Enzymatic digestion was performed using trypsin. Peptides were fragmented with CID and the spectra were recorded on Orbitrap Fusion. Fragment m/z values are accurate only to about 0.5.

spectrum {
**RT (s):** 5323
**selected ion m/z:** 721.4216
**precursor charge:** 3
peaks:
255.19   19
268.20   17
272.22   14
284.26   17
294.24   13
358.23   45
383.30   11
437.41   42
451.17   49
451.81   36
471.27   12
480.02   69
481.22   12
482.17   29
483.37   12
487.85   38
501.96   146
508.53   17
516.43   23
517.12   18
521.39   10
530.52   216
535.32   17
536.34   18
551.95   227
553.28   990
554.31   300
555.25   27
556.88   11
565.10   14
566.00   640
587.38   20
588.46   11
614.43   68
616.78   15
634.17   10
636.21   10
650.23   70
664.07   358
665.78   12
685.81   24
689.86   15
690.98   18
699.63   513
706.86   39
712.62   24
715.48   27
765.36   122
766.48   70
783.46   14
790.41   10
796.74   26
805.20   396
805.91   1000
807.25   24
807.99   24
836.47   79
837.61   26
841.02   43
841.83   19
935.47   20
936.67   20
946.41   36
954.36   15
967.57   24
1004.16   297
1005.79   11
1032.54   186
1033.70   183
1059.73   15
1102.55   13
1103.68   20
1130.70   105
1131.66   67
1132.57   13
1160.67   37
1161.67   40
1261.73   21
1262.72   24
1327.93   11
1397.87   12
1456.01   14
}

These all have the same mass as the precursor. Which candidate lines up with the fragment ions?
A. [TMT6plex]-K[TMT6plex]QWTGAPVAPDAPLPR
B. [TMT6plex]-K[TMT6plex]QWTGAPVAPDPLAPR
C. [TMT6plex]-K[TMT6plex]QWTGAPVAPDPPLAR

Answer: A
Matched ions (b and y): 30 for A, 28 for B and 26 for C.

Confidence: 99%
Interpreted peaks: b11^2 805.91, y5 553.28, b6^2 566.00, b9^2 699.63, b8^2 664.07, y5 isotope 554.31, y11^2 551.95, b5^2 530.52, y10 1032.54, b4^2 501.96, y7 765.36, b6 1130.70, y8 836.47, y6-H2O 650.23, y7 isotope 766.48, b7^2 614.43, b6 isotope 1131.66, b3^2 451.17, b2^2 358.23, b12^2 841.02, y12 1160.67, y4 482.17, b2 715.48, y8 isotope 837.61, y13 1261.73, y9 935.47, y4 isotope 483.37